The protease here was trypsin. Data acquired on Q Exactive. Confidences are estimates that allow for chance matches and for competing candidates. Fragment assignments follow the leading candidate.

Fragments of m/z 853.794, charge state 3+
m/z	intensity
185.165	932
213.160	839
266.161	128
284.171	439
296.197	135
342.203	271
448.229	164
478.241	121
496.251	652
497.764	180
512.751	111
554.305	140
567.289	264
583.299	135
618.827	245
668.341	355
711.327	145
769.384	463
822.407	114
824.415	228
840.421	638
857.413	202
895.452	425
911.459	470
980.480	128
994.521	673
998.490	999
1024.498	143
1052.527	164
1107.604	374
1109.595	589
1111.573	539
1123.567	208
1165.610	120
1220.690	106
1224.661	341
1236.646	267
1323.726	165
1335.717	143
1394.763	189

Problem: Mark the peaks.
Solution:
- y2+, 284.171
- y4+, 496.251
- y5+, 567.289
- y6+, 668.341
- y7+, 769.384
- y8+, 840.421
- y9+, 911.459
- y10+, 998.490
- y11+, 1111.573
- y12+, 1224.661
- y13+, 1323.726
- y14+, 1394.763
- y22++, 1109.595
- b2+, 213.160
- b3+, 342.203
- b10+, 1052.527
- b11+, 1165.610
- b12+, 1236.646
- b13+, 1335.717
- y2-H2O+, 266.161
- y4-H2O+, 478.241
- y8-H2O+, 822.407
- y10-H2O+, 980.480
- a2+, 185.165

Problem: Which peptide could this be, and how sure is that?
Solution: LVEPGPTTEQLAVLLSAATTAPDHK [0.99]

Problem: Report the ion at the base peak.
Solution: m/z 998.490 is labelled y10+, which refers to the last 10 residues (SAATTAPDHK), charge 1+.

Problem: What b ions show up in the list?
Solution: b2, b3, b10, b11, b12 and b13.

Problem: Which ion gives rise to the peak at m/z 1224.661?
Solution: The peak at m/z 1224.661 is assigned to y12+, which represents the last 12 residues (LLSAATTAPDHK), charge 1+.

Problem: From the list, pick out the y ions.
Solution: y2, y4, y5, y6, y7, y8, y9, y10, y11, y12, y13, y14 and y22.